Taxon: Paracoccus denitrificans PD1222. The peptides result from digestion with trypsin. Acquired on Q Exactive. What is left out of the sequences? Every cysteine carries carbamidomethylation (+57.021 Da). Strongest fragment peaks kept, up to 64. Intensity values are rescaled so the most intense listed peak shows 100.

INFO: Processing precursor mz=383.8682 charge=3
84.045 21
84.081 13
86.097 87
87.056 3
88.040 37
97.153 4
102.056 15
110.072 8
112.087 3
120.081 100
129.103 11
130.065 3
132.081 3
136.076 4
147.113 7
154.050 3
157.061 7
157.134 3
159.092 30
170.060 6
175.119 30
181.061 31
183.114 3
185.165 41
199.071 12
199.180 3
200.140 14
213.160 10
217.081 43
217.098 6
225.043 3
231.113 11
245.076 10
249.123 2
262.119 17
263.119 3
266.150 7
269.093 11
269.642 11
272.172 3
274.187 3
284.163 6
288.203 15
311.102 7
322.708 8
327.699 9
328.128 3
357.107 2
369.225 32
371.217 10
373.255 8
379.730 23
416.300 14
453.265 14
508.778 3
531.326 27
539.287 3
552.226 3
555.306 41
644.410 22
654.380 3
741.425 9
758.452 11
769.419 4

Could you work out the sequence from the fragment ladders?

Neutral precursor mass: 1148.583 Da, from m/z 383.8682 at charge 3+.

y ions read from the C-terminal end; the starting point is water plus a proton (19.018):
y1 175.119: +156.101 = R
y2 288.203: +113.084 = L/I
y3 416.300: +128.097 = K
y4 531.326: +115.026 = D
y5 644.410: +113.084 = L/I
y6 758.452: +114.042 = N
Going from the last y ion to the whole peptide (MH+): 391.14 = an unread stretch

That gives [391.14 Da]NLDKLR; these steps do not settle the rest. L is written for L/I.

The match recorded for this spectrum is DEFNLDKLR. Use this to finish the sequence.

- DEF: calculated 391.138, observed 391.14
The whole peptide comes to 1148.583 Da, against 1148.583 measured.

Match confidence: 99%
Explained peaks:
mz,ion
84.05,Imm-E-H2O
84.08,Imm-K-NH3
86.10,Imm-L/I
87.06,Imm-N
88.04,a1
102.06,Imm-E
112.09,Imm-R-NH3
120.08,Imm-F
175.12,y1
200.14,y3-NH3 2+
217.08,a2
245.08,b2
262.12,int(FN)
288.20,y2
322.71,y5 2+
371.22,y6-NH3 2+
379.73,y6 2+
416.30,y3
453.27,y7 2+
508.78,y8-H2O 2+
531.33,y4
644.41,y5
741.43,y6-NH3
758.45,y6